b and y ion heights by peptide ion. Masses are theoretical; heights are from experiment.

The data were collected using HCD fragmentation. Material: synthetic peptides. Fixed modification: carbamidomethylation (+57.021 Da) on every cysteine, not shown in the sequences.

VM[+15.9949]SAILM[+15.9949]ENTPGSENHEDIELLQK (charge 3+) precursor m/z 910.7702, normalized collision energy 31
productMz:147.1128; ab:275; label:y(1)
productMz:247.1111; ab:997; label:b(2)
productMz:275.1714; ab:465; label:y(2)
productMz:334.1431; ab:408; label:b(3)
productMz:388.2554; ab:460; label:y(3)
productMz:405.1802; ab:715; label:b(4)
productMz:501.3395; ab:346; label:y(4)
productMz:518.2643; ab:252; label:b(5)
productMz:562.8010; ab:48; label:y(9)++
productMz:630.3821; ab:207; label:y(5)
productMz:727.8597; ab:65; label:y(12)++
productMz:743.4662; ab:190; label:y(6)
productMz:756.3704; ab:85; label:y(13)++
productMz:778.3838; ab:35; label:b(7)
productMz:804.8969; ab:999; label:y(14)++
productMz:855.4207; ab:163; label:y(15)++
productMz:858.4931; ab:176; label:y(7)
productMz:872.3875; ab:44; label:b(16)++
productMz:907.4263; ab:41; label:b(8)
productMz:912.4421; ab:146; label:y(16)++
productMz:976.9634; ab:118; label:y(17)++
productMz:987.5357; ab:190; label:y(8)
productMz:1050.4811; ab:225; label:y(18)++
productMz:1107.0232; ab:162; label:y(19)++
productMz:1122.5170; ab:57; label:b(10)
productMz:1124.5946; ab:142; label:y(9)
productMz:1163.5652; ab:125; label:y(20)++
productMz:1238.6376; ab:127; label:y(10)
productMz:1242.5997; ab:78; label:y(22)++
productMz:1367.6802; ab:75; label:y(11)
productMz:1454.7122; ab:56; label:y(12)
productMz:1511.7336; ab:108; label:y(13)
productMz:1608.7864; ab:663; label:y(14)
productMz:1952.9196; ab:34; label:y(17)

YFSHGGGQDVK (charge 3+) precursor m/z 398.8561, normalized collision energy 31
productMz:147.1128; ab:641; label:y(1)
productMz:246.1812; ab:999; label:y(2)
productMz:268.1186; ab:22; label:b(4)++
productMz:311.1390; ab:24; label:b(2)
productMz:361.2082; ab:84; label:y(3)
productMz:399.1987; ab:639; label:y(8)++
productMz:442.7147; ab:280; label:y(9)++
productMz:489.2667; ab:15; label:y(4)
productMz:516.2489; ab:178; label:y(10)++
productMz:546.2882; ab:50; label:y(5)
productMz:603.3097; ab:125; label:y(6)
productMz:649.2729; ab:32; label:b(6)
productMz:660.3311; ab:752; label:y(7)
productMz:706.2944; ab:30; label:b(7)
productMz:797.3900; ab:79; label:y(8)
productMz:834.3529; ab:22; label:b(8)
productMz:884.4221; ab:27; label:y(9)
productMz:949.3799; ab:23; label:b(9)

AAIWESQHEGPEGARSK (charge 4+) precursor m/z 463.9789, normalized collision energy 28
productMz:143.0815; ab:230; label:b(2)
productMz:147.1128; ab:44; label:y(1)
productMz:256.1656; ab:75; label:b(3)
productMz:259.6559; ab:51; label:y(5)++
productMz:372.7036; ab:120; label:y(7)++
productMz:401.2143; ab:115; label:y(8)++
productMz:428.2093; ab:54; label:y(12)+++
productMz:465.7356; ab:89; label:y(9)++
productMz:471.2235; ab:190; label:y(13)+++
productMz:518.3045; ab:234; label:y(5)
productMz:533.2500; ab:614; label:y(14)+++
productMz:534.2651; ab:235; label:y(10)++
productMz:570.9446; ab:123; label:y(15)+++
productMz:571.2875; ab:119; label:b(5)
productMz:598.2944; ab:68; label:y(11)++
productMz:641.8104; ab:800; label:y(12)++
productMz:647.3471; ab:70; label:y(6)
productMz:706.3317; ab:999; label:y(13)++
productMz:744.3999; ab:78; label:y(7)
productMz:799.3713; ab:748; label:y(14)++
productMz:801.4213; ab:180; label:y(8)
productMz:930.4639; ab:69; label:y(9)
productMz:1067.5228; ab:24; label:y(10)